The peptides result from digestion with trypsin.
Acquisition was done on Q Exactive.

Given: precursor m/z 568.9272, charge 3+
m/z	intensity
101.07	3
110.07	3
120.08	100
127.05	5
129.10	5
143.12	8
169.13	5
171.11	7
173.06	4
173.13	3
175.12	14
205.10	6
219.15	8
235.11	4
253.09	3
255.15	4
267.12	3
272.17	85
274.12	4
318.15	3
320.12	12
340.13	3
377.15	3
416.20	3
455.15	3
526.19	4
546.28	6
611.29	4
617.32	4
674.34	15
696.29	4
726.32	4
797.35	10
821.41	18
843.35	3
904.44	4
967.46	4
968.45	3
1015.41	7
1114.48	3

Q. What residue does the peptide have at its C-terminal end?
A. Arginine, i.e. R.

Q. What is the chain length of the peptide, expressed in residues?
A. The peptide has 16 residues.

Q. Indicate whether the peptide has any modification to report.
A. No, there is none to report.

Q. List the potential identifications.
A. {"GDFVGDFGLADSHDPR": 0.99}

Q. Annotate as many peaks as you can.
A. {"175.12": "y1", "272.17": "y2", "611.29": "y5", "726.32": "y6", "797.35": "y7", "967.46": "y9", "173.06": "b2", "320.12": "b3", "255.15": "y2-NH3", "143.12": "int GL-CO", "171.11": "int GL", "205.10": "int FG", "253.09": "int HD", "340.13": "int DSH", "377.15": "int GDFG", "455.15": "int DSHD", "110.07": "H immonium", "120.08": "F immonium"}